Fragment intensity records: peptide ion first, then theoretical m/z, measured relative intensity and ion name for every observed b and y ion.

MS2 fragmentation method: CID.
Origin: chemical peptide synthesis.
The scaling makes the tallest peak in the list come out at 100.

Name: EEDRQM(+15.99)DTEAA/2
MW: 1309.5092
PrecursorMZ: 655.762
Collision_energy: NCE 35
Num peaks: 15
259.092 1 b(2)
290.135 1 y(3)
374.119 1 b(3)
391.182 2 y(4)
506.209 3 y(5)
511.198 4 b(8)^2
530.221 3 b(4)
575.719 45 b(9)^2
591.241 2 y(10)^2
611.238 100 b(10)^2
805.315 5 b(6)
920.341 7 b(7)
1021.389 7 b(8)
1052.431 2 y(9)
1150.432 11 b(9)

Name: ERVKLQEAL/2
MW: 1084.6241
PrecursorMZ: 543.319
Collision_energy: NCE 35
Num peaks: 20
203.139 3 y(2)
257.161 1 b(4)^2
286.151 10 b(2)
313.703 10 b(5)^2
332.182 3 y(3)
377.732 10 b(6)^2
385.219 11 b(3)
400.747 1 y(7)^2
442.253 37 b(7)^2
460.240 22 y(4)
477.772 100 b(8)^2
478.798 66 y(8)^2
513.314 31 b(4)
573.324 3 y(5)
626.398 16 b(5)
701.419 4 y(6)
754.457 30 b(6)
800.488 8 y(7)
883.500 8 b(7)
954.537 2 b(8)

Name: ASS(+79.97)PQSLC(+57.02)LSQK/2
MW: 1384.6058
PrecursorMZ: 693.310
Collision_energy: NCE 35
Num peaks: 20
275.171 3 y(2)
326.075 8 b(3)
362.203 30 y(3)
475.287 11 y(4)
482.250 4 y(8)^2
530.776 41 y(9)^2
551.186 12 b(5)
614.276 12 y(10)^2
635.318 100 y(5)
638.218 3 b(6)
657.792 15 y(11)^2
748.402 18 y(6)
751.302 4 b(7)
835.434 37 y(7)
911.333 3 b(8)
963.493 7 y(8)
1024.417 2 b(9)
1060.546 26 y(9)
1111.449 2 b(10)
1239.508 4 b(11)

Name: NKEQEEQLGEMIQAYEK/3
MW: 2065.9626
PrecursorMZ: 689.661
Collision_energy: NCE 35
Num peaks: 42
243.145 5 b(2)
276.155 15 y(2)
315.148 3 b(5)^2
319.661 2 y(5)^2
372.188 9 b(3)
376.203 2 y(6)^2
379.669 3 b(6)^2
439.219 29 y(3)
441.723 11 y(7)^2
443.699 9 b(7)^2
500.246 39 b(4)
506.244 6 y(8)^2
510.256 43 y(4)
528.751 30 b(9)^2
534.755 13 y(9)^2
591.297 24 y(10)^2
593.273 65 b(10)^2
629.289 9 b(5)
638.314 62 y(5)
655.326 14 y(11)^2
658.793 100 b(11)^2
715.335 52 b(12)^2
719.848 4 y(12)^2
751.398 55 y(6)
758.332 18 b(6)
779.364 45 b(13)^2
784.369 7 y(13)^2
814.883 36 b(14)^2
848.398 13 y(14)^2
882.439 45 y(7)
886.390 25 b(7)
896.415 37 b(15)^2
912.920 19 y(15)^2
960.936 55 b(16)^2
976.967 3 y(16)^2
999.474 9 b(8)
1011.482 15 y(8)
1056.496 4 b(9)
1068.503 37 y(9)
1181.587 5 y(10)
1185.538 5 b(10)
1316.579 3 b(11)

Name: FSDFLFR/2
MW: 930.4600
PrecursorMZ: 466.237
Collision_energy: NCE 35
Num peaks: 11
175.119 4 y(1)
235.108 35 b(2)
322.187 25 y(2)
350.135 15 b(3)
435.271 28 y(3)
497.203 6 b(4)
582.340 28 y(4)
610.287 9 b(5)
697.367 100 y(5)
757.356 3 b(6)
784.399 25 y(6)